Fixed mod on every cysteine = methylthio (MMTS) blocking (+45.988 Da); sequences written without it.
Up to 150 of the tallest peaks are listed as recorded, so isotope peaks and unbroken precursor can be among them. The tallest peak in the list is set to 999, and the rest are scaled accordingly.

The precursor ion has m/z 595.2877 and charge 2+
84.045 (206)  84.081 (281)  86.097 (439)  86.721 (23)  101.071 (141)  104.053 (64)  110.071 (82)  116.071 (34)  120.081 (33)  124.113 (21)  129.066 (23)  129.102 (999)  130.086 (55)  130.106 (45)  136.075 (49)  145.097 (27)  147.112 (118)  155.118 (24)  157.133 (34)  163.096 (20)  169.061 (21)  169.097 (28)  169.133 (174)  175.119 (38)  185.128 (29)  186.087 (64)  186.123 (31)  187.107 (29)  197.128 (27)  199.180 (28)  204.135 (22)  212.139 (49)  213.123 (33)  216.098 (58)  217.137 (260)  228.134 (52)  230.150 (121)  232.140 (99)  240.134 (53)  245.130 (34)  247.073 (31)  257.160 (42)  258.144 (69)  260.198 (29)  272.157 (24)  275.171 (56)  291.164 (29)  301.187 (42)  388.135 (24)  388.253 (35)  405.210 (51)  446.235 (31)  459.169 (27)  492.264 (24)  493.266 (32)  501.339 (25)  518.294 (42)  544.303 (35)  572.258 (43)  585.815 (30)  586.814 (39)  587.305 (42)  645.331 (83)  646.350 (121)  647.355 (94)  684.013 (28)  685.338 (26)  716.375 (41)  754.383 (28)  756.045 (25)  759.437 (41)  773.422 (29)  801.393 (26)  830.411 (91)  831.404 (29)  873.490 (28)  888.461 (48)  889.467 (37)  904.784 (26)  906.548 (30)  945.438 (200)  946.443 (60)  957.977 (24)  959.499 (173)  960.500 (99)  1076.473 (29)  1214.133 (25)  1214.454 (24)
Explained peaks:
y1 175.119
y2 232.140
y4 446.235
y6 645.331
y9 830.411
y10 945.438
y11 1076.473
b2 245.130
a2 217.137
GGA internal 186.087
Q-NH3 immonium 84.045
L/I immonium 86.097
Q immonium 101.071
M immonium 104.053
y10+i 946.443
Sequence: IMDGGAAQVDGR, probability 0.99
Molecular formula: C47H80N16O18S
Calculated mass: 1188.5557 Da
Bond coverage: 7 of 11
Likely co-fragmented peptide: VSQNLGALNSGK [z=2] - y1 147.112, b2 187.107, y2 204.135, y3 291.164, y4 405.210, y5 518.294, y7 646.350, y8 759.437

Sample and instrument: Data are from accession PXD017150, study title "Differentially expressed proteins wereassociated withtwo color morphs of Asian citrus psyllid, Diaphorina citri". The sample analysed here came from Diaphorina citri. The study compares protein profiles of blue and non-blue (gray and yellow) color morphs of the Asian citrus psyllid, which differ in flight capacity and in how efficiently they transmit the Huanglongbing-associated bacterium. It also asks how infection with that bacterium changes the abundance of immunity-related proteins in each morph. Cleaved with trypsin. Acquisition instrument: Q Exactive.